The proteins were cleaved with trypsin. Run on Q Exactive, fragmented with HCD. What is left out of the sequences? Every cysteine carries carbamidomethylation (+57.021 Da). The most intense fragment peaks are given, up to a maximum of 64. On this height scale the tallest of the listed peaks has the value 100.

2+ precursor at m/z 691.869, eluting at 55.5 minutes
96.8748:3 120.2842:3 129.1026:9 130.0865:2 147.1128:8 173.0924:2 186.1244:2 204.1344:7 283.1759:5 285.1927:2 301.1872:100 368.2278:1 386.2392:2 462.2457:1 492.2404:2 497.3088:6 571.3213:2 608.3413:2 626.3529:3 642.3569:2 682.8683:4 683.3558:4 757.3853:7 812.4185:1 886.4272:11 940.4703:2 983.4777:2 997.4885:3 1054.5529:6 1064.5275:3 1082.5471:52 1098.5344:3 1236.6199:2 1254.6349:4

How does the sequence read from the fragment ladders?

The neutral mass is 1381.723 Da for the 2+ precursor at m/z 691.869.

y series, read from the C-terminus, starting from water plus a proton (19.018):
y1 147.1128: +128.0950 = K
y2 204.1344: +57.0216 = G
y3 301.1872: +97.0528 = P
y5 497.3088: +196.1216 = a gap that may be P + V (this step gives no order)
y6 626.3529: +129.0441 = E
y 812.4185: +186.0656 = a gap that may be W, or A + D, or E + G (this step gives no order)
y 940.4703: +128.0518 = Q
y 997.4885: +57.0182 = G
y 1098.5344: +101.0459 = T
y 1254.6349: +156.1005 = a gap that may be R, or G + V (this step gives no order)
From the end of the y ladder to the whole peptide (MH+): 128.10 = K

Here is the b series, read from the N-terminus and starting from a proton (1.007):
b2 186.1244: +185.1171 = a gap that may be G + K (this step gives no order)
b3 285.1927: +99.0683 = V
b4 386.2392: +101.0465 = T
b6 571.3213: +185.0821 = a gap that may be A + N, or G + Q (this step gives no order)
b7 642.3569: +71.0356 = A
b8 757.3853: +115.0284 = D
b9 886.4272: +129.0419 = E
b10 983.4777: +97.0505 = P
b11 1082.5471: +99.0694 = V
b13 1236.6199: +154.0728 = a gap that may be G + P (this step gives no order)
Taking water and the last b ion from MH+ leaves 128.10 = K

Across the two ladders, b 186.1244 to the complement of y 1254.6349: 57.02 = G

Record: peptide KGVTGQADEPVPGK, matched; mass 1381.720 Da, calculated.

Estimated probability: 99%
Identified fragments:
m/z 129.1026: y1-H2O
m/z 130.0865: y1-NH3
m/z 147.1128: y1
m/z 186.1244: b2
m/z 204.1344: y2
m/z 283.1759: y3-H2O
m/z 285.1927: b3
m/z 301.1872: y3
m/z 368.2278: b4-H2O
m/z 386.2392: b4
m/z 492.2404: b10²⁺
m/z 497.3088: y5
m/z 571.3213: b6
m/z 608.3413: y6-H2O
m/z 626.3529: y6
m/z 642.3569: b7
m/z 682.8683: prec-H2O²⁺
m/z 683.3558: prec-NH3²⁺
m/z 757.3853: b8
m/z 812.4185: y8
m/z 886.4272: b9
m/z 940.4703: y9
m/z 983.4777: b10
m/z 997.4885: y10
m/z 1054.5529: a11
m/z 1064.5275: b11-H2O
m/z 1082.5471: b11
m/z 1098.5344: y11
m/z 1236.6199: b13
m/z 1254.6349: y13